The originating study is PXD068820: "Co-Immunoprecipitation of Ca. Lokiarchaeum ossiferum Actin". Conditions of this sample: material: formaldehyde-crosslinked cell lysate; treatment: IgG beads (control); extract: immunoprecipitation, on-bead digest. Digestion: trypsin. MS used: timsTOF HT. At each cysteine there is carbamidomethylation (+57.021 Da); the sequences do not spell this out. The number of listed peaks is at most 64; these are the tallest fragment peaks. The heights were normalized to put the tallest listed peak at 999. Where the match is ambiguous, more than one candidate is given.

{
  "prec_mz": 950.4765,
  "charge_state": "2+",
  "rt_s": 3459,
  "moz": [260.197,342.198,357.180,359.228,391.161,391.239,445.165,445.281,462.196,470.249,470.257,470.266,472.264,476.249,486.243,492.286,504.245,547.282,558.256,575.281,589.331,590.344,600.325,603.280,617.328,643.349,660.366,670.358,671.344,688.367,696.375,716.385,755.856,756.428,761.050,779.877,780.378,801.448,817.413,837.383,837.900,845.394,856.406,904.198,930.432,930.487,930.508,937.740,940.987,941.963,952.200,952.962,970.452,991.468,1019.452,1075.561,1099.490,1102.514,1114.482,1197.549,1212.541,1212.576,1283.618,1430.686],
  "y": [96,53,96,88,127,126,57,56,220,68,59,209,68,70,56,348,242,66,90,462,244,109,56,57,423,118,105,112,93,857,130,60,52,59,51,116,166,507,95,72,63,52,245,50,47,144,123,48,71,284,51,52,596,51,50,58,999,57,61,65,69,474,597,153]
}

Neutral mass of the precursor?
It is 1898.938 Da, since (m/z − 1.00728) × 2 gives that value.

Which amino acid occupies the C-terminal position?
K (lysine).

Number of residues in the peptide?
The peptide is 16 residues long.

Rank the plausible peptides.
  ILDQFAIENCGFTMIK (secure, 99%)

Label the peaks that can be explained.
y2	260.197
b3	342.198
int. LDQ	357.180
int. DQF	391.161
y3	391.239
int. DQFA	462.196
b4	470.257
y4	492.286
int. LDQF	504.245
a5	589.331
b5	617.328
b6-H2O	670.358
b6-NH3	671.344
b6	688.367
y6	696.375
y13++	779.877
y13++ isotope	780.378
b7	801.448
y14++	837.383
y7	856.406
b8	930.487
prec-NH3++	941.963
y8	970.452
y9	1099.490
y10	1212.576
y11	1283.618
y12	1430.686

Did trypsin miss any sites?
None.

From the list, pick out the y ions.
y2, y3, y4, y6, y7, y8, y9, y10, y11, y12, y13 and y14.

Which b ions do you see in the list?
b3, b4, b5, b6, b7 and b8.